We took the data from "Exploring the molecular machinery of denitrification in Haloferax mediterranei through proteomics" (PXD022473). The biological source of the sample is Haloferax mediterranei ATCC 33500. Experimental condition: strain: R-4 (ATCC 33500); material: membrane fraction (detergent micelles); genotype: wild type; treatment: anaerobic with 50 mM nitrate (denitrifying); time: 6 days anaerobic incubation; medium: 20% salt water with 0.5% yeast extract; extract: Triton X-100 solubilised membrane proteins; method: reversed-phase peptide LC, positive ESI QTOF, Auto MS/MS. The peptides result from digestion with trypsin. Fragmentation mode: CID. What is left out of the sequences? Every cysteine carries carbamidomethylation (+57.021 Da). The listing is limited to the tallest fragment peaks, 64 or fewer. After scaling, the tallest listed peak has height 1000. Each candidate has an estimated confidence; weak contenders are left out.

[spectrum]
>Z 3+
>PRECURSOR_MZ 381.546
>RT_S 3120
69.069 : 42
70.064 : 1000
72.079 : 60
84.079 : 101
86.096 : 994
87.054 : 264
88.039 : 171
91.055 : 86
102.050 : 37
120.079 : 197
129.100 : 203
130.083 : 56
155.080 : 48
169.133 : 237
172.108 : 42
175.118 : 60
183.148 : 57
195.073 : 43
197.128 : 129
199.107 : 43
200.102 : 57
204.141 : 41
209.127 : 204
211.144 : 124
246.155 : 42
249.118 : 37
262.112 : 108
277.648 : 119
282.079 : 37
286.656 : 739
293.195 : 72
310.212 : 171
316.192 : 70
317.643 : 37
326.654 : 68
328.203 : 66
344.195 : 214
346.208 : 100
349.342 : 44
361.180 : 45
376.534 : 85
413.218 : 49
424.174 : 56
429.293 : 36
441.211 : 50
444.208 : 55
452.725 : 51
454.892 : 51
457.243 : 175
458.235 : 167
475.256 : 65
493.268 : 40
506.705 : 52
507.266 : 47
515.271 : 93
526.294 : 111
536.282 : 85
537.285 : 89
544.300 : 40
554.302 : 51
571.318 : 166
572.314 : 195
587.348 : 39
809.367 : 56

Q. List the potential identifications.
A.
#1 IPVFNPEQAK (confident)

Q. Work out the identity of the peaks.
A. 70.064 = immonium P; 72.079 = immonium V; 86.096 = immonium L/I; 87.054 = immonium N; 120.079 = immonium F; 169.133 = internal PV-CO; 172.108 = internal QA-CO; 183.148 = a2; 197.128 = internal PV; 200.102 = internal QA; 211.144 = b2; 277.648 = y5-H2O(2+); 286.656 = y5(2+); 310.212 = b3; 344.195 = internal PVF; 346.208 = y3; 457.243 = y4-H2O; 458.235 = y8-NH3(2+); 475.256 = y4; 515.271 = y9(2+); 554.302 = b5-NH3; 571.318 = b5